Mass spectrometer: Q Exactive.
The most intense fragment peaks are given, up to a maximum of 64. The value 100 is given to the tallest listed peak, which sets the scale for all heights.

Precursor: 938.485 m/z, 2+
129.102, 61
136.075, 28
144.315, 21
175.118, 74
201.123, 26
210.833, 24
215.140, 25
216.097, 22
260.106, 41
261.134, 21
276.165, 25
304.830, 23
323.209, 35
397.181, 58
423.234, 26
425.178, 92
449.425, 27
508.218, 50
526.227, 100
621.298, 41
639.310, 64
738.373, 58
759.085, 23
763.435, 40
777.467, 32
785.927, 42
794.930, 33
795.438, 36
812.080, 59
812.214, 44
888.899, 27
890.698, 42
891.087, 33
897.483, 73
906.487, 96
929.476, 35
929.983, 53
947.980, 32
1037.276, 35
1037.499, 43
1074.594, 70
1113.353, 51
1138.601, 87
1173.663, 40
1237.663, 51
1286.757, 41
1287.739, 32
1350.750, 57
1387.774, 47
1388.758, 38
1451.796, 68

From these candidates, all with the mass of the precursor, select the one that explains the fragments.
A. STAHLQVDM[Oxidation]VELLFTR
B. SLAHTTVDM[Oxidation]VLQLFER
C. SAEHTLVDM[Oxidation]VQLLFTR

C, i.e. SAEHTLVDM[Oxidation]VQLLFTR. Matched b and y ions stand at 4 for A, 2 for B and 13 for C.

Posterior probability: 99%
Fragment annotation: 175.118 is y(1), 276.165 is y(2), 423.234 is y(3), 777.467 is y(6), 1138.601 is y(9), 1237.663 is y(10), 1350.750 is y(11), 1451.796 is y(12), 794.930 is y(13)++, 425.178 is b(4), 526.227 is b(5), 639.310 is b(6), 738.373 is b(7), 1074.594 is y(9)-CH4SO, 1173.663 is y(10)-CH4SO, 1286.757 is y(11)-CH4SO, 785.927 is y(13)-H2O++, 508.218 is b(5)-H2O, 621.298 is b(6)-H2O, 397.181 is a(4), 906.487 is precursor-CH4SO++, 929.476 is precursor-H2O++, 929.983 is precursor-NH3++, 215.140 is int. TL, 795.438 is y(13)++ isotope, 1287.739 is y(11)-CH4SO isotope